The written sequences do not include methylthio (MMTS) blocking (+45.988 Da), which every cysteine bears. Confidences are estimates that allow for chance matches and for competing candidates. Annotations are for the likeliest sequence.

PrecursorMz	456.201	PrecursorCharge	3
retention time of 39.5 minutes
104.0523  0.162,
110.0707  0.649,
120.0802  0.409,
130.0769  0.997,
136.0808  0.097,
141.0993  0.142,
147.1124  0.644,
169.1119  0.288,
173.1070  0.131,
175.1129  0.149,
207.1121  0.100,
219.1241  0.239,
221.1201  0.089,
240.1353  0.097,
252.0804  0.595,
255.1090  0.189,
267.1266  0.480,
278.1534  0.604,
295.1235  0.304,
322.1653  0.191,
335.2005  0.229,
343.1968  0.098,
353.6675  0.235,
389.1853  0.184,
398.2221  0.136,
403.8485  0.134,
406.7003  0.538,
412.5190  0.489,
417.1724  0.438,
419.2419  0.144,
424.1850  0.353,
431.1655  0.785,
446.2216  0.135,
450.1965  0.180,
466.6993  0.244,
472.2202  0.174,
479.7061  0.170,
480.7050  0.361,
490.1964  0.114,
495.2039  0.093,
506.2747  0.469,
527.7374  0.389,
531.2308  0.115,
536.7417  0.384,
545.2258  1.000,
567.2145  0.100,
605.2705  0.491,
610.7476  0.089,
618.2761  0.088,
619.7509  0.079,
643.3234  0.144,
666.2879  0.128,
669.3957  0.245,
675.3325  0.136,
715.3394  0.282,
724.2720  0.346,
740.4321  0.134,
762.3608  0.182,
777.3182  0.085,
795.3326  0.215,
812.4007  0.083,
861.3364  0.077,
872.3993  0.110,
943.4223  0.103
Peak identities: 147.1124 y1 | 278.1534 y2 | 643.3234 y5 | 322.1653 y5(2+) | 872.3993 y7 | 943.4223 y8 | 472.2202 y8(2+) | 536.7417 y9(2+) | 605.2705 y10(2+) | 403.8485 y10(3+) | 295.1235 b2 | 495.2039 b4 | 724.2720 b6 | 861.3364 b7 | 431.1655 b7(2+) | 480.7050 b8(2+) | 545.2258 b9(2+) | 610.7476 b10(2+) | 389.1853 y3-H2O | 527.7374 y9-H2O(2+) | 267.1266 a2 | 450.1965 prec-H2O(3+) | 104.0523 imm. M | 110.0707 imm. H
Shortlist:
1. [Delta:H(2)C(2)]-MHEANDHVEMK [0.90]
Mods: an acetaldehyde adduct on the N-terminus | Monoisotopic mass: 1365.5806 Da | Matched intensity: 47% | Cleavages seen: 9 of 10 | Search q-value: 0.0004 | Measured neutral mass: 1365.581 Da

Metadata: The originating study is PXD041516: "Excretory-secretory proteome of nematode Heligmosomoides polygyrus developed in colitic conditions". The sample is from Heligmosomoides polygyrus bakeri. Recorded for this sample: material: excretory-secretory products; time: L4 stage (6 days post infection). Peptides were produced with trypsin as the protease. Acquisition was done on LTQ Orbitrap Elite.